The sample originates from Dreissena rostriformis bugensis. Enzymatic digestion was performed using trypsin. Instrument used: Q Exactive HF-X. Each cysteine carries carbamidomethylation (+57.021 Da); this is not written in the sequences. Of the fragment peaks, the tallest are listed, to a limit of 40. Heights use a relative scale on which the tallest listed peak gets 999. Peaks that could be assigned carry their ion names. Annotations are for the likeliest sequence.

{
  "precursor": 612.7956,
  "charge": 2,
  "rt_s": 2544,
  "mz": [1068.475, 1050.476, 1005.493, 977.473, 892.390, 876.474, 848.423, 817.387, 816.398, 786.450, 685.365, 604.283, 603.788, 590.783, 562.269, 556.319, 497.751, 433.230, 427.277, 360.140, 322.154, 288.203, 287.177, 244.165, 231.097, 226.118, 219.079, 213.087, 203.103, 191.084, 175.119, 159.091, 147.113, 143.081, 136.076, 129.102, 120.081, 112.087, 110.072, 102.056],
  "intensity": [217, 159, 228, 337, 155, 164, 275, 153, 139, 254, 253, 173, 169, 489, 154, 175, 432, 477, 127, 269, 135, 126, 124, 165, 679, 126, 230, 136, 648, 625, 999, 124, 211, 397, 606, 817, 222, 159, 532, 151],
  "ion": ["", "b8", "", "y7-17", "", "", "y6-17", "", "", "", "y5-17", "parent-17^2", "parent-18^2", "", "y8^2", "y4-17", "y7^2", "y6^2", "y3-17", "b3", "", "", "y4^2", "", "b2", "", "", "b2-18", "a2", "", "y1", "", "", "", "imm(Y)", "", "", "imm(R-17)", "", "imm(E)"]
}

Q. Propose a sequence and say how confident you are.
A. TEEYEELRR
Conf.: 99%
Lower-ranked matches: none

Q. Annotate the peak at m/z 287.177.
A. m/z 287.177 represents y4^2, namely the last 4 residues (ELRR), charge 2+.

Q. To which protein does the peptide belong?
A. Paramyosin (DPMN_112278, A0A9D4QQI0, Dreissena polymorpha), residues 305 to 313.

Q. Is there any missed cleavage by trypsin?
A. Missed after R8; count 1.